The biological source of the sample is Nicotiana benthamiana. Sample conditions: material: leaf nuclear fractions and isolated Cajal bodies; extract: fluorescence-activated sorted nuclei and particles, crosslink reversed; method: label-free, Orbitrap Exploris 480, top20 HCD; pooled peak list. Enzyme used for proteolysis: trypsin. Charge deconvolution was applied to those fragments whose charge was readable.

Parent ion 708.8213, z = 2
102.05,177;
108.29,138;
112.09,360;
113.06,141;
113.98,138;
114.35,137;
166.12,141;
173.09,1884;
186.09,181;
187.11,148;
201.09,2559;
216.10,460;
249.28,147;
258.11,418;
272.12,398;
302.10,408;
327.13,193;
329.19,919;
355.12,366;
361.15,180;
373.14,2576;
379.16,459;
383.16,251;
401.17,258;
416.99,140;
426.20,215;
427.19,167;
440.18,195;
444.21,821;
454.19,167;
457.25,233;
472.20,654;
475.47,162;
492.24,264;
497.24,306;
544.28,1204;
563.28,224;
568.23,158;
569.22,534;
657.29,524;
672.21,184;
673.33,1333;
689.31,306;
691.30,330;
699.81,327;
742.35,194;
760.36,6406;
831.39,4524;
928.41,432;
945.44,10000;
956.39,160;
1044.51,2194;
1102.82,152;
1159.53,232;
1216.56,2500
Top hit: AEGDVNASESQGPR
Confidence: 99%
Not ruled out: none
Chemical formula: C55H89N19O25 | Explained intensity: 89% | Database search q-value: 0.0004 | Observed mass: 1415.628 Da | Order not shown by the fragments: A1-E2, G12-R14
Marked peaks: imm E at 102.05; imm R-NH3 at 112.09; a2 at 173.09; NA internal at 186.09; b2 at 201.09; SQ internal at 216.10; b3 at 258.11; GDV internal at 272.12; EGD internal at 302.10; y3 at 329.19; b4-H2O at 355.12; b4 at 373.14; EGDV internal at 401.17; a5 at 444.21; b5-H2O at 454.19; y4 at 457.25; b5 at 472.20; y5 at 544.28; b6-H2O at 568.23; b6-NH3 at 569.22; b7 at 657.29; y6 at 673.33; y7-H2O at 742.35; y7 at 760.36; y8 at 831.39; y9-NH3 at 928.41; y9 at 945.44; y10 at 1044.51; y11 at 1159.53; y12 at 1216.56